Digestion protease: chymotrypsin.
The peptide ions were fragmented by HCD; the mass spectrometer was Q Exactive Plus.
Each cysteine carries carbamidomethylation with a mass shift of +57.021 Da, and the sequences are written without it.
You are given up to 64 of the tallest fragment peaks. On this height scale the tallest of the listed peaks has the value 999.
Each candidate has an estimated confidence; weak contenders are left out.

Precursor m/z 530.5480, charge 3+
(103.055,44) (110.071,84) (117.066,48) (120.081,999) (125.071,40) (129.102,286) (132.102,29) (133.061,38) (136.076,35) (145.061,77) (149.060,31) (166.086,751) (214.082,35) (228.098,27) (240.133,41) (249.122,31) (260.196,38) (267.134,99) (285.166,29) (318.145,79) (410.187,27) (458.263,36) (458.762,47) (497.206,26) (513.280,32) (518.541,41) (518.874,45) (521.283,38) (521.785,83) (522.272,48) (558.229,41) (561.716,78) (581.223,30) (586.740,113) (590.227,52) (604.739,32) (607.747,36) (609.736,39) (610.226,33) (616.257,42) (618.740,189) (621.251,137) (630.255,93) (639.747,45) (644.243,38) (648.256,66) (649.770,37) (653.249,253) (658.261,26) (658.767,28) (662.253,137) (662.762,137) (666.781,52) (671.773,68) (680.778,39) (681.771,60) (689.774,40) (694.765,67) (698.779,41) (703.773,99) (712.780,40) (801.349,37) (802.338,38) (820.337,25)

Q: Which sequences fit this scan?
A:
  SGM[+15.9949]SDHRYGDGGSTF	confident

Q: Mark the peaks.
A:
166.086 y1+
267.134 y2+
649.770 y12++
145.061 b2+
561.716 b10++
590.227 b11++
618.740 b12++
662.253 b13++
712.780 b14++
249.122 y2-H2O+
228.098 b3-CH4SO+
581.223 b11-H2O++
609.736 b12-H2O++
610.226 b12-NH3++
653.249 b13-H2O++
703.773 b14-H2O++
117.066 a2+
110.071 immonium H
120.081 immonium F
136.076 immonium Y

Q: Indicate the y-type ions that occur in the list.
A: y1, y2 and y12.

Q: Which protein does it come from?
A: Heterogeneous nuclear ribonucleoprotein H (HNRNPH1, P31943), residues 269 to 283.